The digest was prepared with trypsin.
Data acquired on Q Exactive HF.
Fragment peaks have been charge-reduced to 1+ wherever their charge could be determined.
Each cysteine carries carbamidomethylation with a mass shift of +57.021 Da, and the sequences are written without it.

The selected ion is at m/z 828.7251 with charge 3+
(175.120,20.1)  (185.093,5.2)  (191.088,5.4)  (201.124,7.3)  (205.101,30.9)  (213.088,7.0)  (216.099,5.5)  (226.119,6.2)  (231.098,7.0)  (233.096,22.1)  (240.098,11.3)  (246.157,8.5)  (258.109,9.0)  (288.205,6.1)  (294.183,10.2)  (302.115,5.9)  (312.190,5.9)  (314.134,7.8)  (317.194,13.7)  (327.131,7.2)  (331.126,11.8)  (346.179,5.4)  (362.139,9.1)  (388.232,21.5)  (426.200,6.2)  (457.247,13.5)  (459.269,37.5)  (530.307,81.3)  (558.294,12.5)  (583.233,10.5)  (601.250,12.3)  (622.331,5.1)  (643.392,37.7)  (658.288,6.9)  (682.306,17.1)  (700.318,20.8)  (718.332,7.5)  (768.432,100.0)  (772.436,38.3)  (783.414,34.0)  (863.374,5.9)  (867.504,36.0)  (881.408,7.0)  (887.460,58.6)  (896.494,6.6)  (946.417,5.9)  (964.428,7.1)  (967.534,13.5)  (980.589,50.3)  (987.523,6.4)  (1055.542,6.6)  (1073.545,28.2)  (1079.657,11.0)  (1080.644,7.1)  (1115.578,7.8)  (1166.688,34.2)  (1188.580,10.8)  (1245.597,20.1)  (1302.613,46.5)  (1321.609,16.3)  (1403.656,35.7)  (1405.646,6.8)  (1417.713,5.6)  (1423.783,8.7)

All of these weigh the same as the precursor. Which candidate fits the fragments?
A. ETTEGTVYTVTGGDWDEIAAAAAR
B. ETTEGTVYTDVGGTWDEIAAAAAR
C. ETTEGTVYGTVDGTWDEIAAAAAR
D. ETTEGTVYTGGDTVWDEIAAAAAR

Answer: A

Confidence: 99%
Peak identities:
175.120 y(1)
246.157 y(2)
317.194 y(3)
388.232 y(4)
459.269 y(5)
530.307 y(6)
643.392 y(7)
772.436 y(8)
887.460 y(9)
1073.545 y(10)
1188.580 y(11)
1245.597 y(12)
1302.613 y(13)
1403.656 y(14)
231.098 b(2)
718.332 b(7)
1055.542 y(10)-H2O
213.088 b(2)-H2O
314.134 b(3)-H2O
601.250 b(6)-H2O
700.318 b(7)-H2O
863.374 b(8)-H2O
964.428 b(9)-H2O
201.124 int. TV
216.099 int. TGG
302.115 int. DW
331.126 int. TGGD